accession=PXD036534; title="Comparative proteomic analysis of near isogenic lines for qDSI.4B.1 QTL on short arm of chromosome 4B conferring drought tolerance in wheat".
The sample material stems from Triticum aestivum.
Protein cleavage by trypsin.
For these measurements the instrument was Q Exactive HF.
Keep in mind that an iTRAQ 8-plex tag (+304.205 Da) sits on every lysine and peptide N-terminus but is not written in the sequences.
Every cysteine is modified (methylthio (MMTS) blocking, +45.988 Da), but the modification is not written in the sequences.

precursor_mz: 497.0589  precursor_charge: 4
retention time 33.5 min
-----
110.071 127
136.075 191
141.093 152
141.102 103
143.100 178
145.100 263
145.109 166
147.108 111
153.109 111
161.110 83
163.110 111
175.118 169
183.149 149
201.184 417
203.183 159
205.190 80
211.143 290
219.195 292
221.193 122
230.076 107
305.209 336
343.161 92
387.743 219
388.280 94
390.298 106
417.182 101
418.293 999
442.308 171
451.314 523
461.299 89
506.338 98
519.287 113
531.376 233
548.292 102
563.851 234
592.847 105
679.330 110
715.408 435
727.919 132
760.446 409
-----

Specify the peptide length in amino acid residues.
It contains 10 residues.

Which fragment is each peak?
y1: 451.314
y2²⁺: 442.308
y3²⁺: 506.338
y4²⁺: 563.851
y8²⁺: 727.919
b1: 418.293
b2: 531.376
b5: 760.446
a1: 390.298
int GGD: 230.076
int VDQ: 343.161
intact tag: 305.209

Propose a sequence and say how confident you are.
1. LLGGDVDQKK (confidence 99%)

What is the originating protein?
Calreticulin (CAMPLR22A2D_LOCUS5386, A0A9R1J9A2), residues 118 to 127; it is shared, with other genes numbering 5.